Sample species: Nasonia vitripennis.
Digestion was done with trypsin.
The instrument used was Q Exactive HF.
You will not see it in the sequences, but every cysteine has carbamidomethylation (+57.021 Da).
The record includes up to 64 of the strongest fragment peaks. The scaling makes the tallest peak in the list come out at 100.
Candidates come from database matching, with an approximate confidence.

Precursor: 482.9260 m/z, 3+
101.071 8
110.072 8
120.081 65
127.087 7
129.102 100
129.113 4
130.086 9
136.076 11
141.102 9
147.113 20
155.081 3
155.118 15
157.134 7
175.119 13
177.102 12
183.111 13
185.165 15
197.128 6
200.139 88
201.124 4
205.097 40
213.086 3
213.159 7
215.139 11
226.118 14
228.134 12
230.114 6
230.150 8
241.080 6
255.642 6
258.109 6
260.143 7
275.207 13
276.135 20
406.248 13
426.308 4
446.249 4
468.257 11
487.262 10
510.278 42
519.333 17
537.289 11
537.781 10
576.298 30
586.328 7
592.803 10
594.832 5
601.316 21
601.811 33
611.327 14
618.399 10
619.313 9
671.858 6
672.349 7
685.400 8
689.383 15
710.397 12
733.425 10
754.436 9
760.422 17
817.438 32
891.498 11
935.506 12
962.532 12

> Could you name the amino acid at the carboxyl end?
Lysine [K].

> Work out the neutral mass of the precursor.
1445.756 Da. Working: subtract the proton mass 1.00728 from the m/z, then multiply by 3.

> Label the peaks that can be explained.
101.07 = imm. Q | 129.10 = y1-H2O | 130.09 = y1-NH3 | 147.11 = y1 | 200.14 = a2 | 228.13 = b2 | 230.11 = internal-AGT | 258.11 = internal-EAG | 275.21 = y2 | 406.25 = y3 | 446.25 = y8(2+) | 519.33 = y4 | 537.29 = y10-H2O(2+) | 537.78 = y10-NH3(2+) | 601.32 = y11-H2O(2+) | 601.81 = y11-NH3(2+) | 618.40 = y5 | 733.43 = y6 | 891.50 = y8 | 962.53 = y9

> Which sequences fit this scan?
NIQEAGTDVIMKK, confident

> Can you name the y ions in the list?
y1, y2, y3, y4, y5, y6, y8 and y9.